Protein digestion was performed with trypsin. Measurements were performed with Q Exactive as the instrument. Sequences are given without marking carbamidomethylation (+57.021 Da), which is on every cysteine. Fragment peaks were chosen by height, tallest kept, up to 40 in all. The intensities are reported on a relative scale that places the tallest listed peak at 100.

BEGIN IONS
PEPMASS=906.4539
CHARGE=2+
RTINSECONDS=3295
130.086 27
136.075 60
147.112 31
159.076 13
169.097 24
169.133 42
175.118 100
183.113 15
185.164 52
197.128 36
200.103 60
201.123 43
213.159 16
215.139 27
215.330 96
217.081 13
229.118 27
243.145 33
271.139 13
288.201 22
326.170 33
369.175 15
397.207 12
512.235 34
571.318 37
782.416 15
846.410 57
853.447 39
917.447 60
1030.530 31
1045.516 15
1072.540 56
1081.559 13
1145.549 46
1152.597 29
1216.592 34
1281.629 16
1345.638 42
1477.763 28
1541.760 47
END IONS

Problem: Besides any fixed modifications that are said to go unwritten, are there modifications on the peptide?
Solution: Yes. The peptide carries the following: oxidation on M13.

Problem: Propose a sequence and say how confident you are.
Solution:
* AAGAPVEADIAGM[Oxidation]APGELR, 0.99

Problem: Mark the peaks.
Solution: 175.118 = y1, 200.103 = b3, 243.145 = a4, 271.139 = b4, 288.201 = y2, 326.170 = internal PVE, 397.207 = internal APVE, 512.235 = internal PVEAD, 571.318 = y5, 782.416 = y8-CH4SO, 846.410 = y8, 853.447 = y9-CH4SO, 917.447 = y9, 1030.530 = y10, 1081.559 = y11-CH4SO, 1145.549 = y11, 1152.597 = y12-CH4SO, 1216.592 = y12, 1345.638 = y13, 1477.763 = y15-CH4SO, 1541.760 = y15

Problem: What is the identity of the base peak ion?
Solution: The ion y1 gives the peak at m/z 175.118; it corresponds to the last residue (R), charge 1+.

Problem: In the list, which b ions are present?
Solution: b3 and b4.

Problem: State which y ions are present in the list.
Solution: y1, y2, y5, y8, y9, y10, y11, y12, y13 and y15.

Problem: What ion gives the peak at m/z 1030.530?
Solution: m/z 1030.530 corresponds to y10, i.e. the last 10 residues (IAGMAPGELR), charge 1+.